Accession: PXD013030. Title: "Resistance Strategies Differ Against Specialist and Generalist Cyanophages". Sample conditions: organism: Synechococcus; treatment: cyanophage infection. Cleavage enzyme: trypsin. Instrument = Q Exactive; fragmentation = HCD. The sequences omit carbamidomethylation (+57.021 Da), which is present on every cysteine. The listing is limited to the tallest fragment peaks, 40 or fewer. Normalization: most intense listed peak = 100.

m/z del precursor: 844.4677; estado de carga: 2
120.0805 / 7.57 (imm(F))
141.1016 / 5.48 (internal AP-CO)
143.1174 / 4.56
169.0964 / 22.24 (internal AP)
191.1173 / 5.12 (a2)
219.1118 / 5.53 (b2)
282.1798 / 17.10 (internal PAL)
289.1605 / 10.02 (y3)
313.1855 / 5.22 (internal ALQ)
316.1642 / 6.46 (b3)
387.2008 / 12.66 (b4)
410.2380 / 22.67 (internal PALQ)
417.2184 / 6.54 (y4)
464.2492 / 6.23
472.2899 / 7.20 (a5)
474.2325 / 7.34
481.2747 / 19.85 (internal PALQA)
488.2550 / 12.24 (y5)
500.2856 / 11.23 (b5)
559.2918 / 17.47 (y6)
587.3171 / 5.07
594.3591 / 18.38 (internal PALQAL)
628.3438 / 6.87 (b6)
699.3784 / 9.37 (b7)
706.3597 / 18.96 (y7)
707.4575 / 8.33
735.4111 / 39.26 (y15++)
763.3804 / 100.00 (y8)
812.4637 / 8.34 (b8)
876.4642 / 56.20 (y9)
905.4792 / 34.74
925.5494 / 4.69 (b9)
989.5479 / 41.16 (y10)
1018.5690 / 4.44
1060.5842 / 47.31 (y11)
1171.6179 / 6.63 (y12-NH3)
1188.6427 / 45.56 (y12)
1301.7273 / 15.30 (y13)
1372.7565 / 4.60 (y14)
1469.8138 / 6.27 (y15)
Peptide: FAPALQALLGFAAQGGR, secure
Elemental formula: C78H122N22O20
Error: +0.2 ppm
Bond coverage: 13 of 16